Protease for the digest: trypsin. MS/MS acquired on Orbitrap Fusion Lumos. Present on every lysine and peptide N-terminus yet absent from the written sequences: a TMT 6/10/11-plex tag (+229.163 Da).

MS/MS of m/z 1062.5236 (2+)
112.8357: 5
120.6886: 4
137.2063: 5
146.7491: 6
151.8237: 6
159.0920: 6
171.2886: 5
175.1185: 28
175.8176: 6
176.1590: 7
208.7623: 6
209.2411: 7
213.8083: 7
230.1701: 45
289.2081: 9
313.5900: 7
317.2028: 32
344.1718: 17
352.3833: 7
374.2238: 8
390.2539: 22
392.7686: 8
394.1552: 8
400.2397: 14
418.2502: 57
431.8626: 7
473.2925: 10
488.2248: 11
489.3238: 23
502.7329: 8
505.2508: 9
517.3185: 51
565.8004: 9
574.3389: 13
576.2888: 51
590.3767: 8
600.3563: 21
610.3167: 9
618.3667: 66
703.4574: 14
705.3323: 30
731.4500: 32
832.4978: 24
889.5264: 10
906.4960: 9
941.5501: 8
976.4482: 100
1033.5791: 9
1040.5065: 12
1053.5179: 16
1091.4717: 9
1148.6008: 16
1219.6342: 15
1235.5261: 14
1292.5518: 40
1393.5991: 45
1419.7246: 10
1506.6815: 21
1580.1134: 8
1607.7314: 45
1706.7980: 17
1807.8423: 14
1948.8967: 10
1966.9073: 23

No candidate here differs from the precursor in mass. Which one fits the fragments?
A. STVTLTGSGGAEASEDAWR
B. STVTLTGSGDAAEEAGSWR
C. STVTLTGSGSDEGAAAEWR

The answer is B.

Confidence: very strong, 99%
Identified fragments:
y9: 976.4482
b4: 618.3667
b2: 418.2502
y5: 576.2888
b3: 517.3185
whole tag: 230.1701
y16: 1607.7314
y14: 1393.5991
y13: 1292.5518
b5: 731.4500
b1: 317.2028
y6: 705.3323
y1: 175.1185
b6: 832.4978
a3: 489.3238
a2: 390.2539
b4-H2O: 600.3563
y15: 1506.6815
y17: 1706.7980
y2-NH3: 344.1718
prec-H2O++: 1053.5179
b10: 1148.6008
b11: 1219.6342
y12: 1235.5261
y18: 1807.8423
b2-H2O: 400.2397
a5: 703.4574
y4-NH3: 488.2248
b13: 1419.7246
b7: 889.5264
b9: 1033.5791
y4: 505.2508
a1: 289.2081
y10: 1091.4717
imm(W): 159.0920